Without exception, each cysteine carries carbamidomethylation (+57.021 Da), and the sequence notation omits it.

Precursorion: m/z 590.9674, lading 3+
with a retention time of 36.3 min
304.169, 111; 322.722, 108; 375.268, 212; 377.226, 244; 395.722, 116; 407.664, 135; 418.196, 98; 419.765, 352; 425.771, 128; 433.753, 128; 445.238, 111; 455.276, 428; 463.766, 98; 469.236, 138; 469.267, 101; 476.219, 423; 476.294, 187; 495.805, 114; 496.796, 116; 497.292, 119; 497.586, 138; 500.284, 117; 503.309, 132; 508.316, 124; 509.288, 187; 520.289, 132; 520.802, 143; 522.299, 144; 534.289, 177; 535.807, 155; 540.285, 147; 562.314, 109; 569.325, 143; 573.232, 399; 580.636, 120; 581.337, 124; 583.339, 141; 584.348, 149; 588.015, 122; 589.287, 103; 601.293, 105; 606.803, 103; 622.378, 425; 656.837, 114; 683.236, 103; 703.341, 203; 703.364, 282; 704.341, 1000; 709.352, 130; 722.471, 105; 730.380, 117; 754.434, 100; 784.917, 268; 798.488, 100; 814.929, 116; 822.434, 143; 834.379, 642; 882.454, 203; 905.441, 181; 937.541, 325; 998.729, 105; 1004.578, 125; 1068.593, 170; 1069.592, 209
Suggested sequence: ATAHKLMIAMLNGDER, 0.90
PTMs: none
Molecular formula: C74H127N23O23S2
Intensity explained: 28%
Backbone bonds with an ion: 7 of 15
Stretches of unproven order: A1-K5, M7-I8, L11-N12, G13-D14, E15-R16
Marked peaks:
834.38: y7
622.38: b6
476.22: y4
573.23: y5-NH3
937.54: b9
1069.59: b10 isotope
703.34: y6
509.29: b5
1068.59: b10
433.75: b8^2
304.17: y2
469.27: b9^2

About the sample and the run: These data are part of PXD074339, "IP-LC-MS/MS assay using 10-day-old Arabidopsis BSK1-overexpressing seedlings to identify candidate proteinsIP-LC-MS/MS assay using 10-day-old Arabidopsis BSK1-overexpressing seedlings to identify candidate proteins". Organism: Arabidopsis thaliana. Recorded for this sample: material: seedlings; time: 10 days; extract: anti-GFP immunoprecipitation. Proteins were subjected to digestion with trypsin. MS/MS on timsTOF Pro, fragmentation by CID.